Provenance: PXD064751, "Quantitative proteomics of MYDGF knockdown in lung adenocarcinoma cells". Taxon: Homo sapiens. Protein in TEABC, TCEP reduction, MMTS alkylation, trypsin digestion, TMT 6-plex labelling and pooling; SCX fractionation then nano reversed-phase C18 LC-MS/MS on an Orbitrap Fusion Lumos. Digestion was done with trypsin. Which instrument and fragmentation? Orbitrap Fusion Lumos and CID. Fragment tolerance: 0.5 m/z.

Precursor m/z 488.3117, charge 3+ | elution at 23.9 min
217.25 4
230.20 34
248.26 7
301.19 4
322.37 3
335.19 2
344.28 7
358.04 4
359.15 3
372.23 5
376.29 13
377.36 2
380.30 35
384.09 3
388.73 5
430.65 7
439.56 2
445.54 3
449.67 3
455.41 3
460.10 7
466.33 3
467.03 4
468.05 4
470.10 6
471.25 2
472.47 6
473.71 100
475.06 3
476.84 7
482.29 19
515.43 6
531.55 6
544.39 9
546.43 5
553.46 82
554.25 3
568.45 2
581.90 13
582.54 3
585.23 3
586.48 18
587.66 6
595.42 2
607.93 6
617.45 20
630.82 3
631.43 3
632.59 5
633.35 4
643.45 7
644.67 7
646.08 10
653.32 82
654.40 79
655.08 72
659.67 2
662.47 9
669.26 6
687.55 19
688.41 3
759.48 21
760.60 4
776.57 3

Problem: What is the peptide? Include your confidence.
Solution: (+229.16)-AATITPFRK(+229.16) (prob. 99%)

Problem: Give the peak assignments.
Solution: 376.29 y1, 377.36 y1 isotope, 544.39 b8(2+), 581.90 y8(2+), 586.48 b4, 587.66 b4 isotope, 662.47 y3-NH3, 687.55 b5, 688.41 b5 isotope, 759.48 y4-NH3, 760.60 y4-NH3 isotope, 776.57 y4

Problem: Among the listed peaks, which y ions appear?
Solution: y1, y4 and y8.

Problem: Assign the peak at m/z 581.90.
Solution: At m/z 581.90 the ion is y8(2+), which denotes the last 8 residues (ATITPFRK), charge 2+.

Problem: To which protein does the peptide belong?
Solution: NAD(P) transhydrogenase, mitochondrial (NNT, Q13423), residues 463 to 471.

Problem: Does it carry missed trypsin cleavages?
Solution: 1; cleavage was missed after R8.